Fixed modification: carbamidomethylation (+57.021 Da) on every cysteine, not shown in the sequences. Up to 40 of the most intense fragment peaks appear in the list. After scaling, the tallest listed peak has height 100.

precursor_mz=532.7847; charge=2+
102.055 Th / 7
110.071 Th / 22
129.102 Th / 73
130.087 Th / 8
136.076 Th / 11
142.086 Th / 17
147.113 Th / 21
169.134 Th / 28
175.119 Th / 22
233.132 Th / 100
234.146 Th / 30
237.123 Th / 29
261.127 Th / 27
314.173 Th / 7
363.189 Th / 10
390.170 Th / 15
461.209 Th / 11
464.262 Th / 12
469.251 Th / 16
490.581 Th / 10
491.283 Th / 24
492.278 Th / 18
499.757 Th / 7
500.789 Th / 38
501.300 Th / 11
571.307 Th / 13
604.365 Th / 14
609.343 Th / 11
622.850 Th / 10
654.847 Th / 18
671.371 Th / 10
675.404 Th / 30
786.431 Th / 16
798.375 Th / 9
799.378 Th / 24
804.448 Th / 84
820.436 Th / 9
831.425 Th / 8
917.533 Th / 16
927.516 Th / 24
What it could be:
1. M(ox)IEAIKESK, 99%
Monoisotopic mass: 1063.5583 Da
Precursor error: -3.3 ppm
Protein's organism: Homo sapiens
Order taken from the database: none
What each peak is:
E immonium 102.055
y1-H2O 129.102
y1-NH3 130.087
y1 147.113
a2 233.132
y2 234.146
b2 261.127
int(IEA) 314.173
y3 363.189
b3 390.170
b4 461.209
y4 491.283
parent-CH4SO²⁺ 500.789
y5 604.365
y6 675.404
y7-H2O 786.431
y7 804.448
b7 831.425
y8 917.533

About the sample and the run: The sample originates from Homo sapiens. Digestion was done with trypsin. Acquired with HCD fragmentation.